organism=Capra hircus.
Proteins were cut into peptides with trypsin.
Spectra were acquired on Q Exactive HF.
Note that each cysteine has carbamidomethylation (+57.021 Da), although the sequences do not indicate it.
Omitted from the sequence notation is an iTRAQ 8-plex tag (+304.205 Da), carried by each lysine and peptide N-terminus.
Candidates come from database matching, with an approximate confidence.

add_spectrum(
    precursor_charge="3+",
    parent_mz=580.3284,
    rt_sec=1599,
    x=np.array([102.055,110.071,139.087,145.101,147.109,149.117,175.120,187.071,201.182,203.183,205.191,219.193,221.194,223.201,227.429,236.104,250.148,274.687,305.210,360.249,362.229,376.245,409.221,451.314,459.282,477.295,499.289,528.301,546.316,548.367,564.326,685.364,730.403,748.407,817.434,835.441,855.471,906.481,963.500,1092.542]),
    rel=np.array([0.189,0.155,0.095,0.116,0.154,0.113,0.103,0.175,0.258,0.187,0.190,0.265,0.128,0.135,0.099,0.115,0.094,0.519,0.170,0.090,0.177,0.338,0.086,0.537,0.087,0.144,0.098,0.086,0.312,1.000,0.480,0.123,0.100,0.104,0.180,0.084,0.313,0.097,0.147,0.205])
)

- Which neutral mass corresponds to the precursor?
  The m/z less the proton mass (1.00728), all multiplied by 3, is 1737.963 Da.

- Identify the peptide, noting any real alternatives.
  ATSPSSAGEVPK
Confidence in the match: 99%
Not ruled out: none

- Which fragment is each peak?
    451.314 y1
  548.367 y2
  274.687 y2(2+)
  376.245 b1
  477.295 b2
  564.326 b3
  748.407 b5
  835.441 b6
  906.481 b7
  963.500 b8
  1092.542 b9
  459.282 b2-H2O
  546.316 b3-H2O
  730.403 b5-H2O
  817.434 b6-H2O
  187.071 GE internal
  102.055 E immonium
  305.210 intact tag

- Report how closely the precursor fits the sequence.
  Theory gives m/z 580.3314; the error is then -5.1 ppm.

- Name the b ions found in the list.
  b1, b2, b3, b5, b6, b7, b8 and b9.

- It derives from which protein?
  Zinc finger protein 185 with LIM domain (ZNF185, A0A452F9F7), residues 62 to 73 (other genes whose proteins hold it: 1).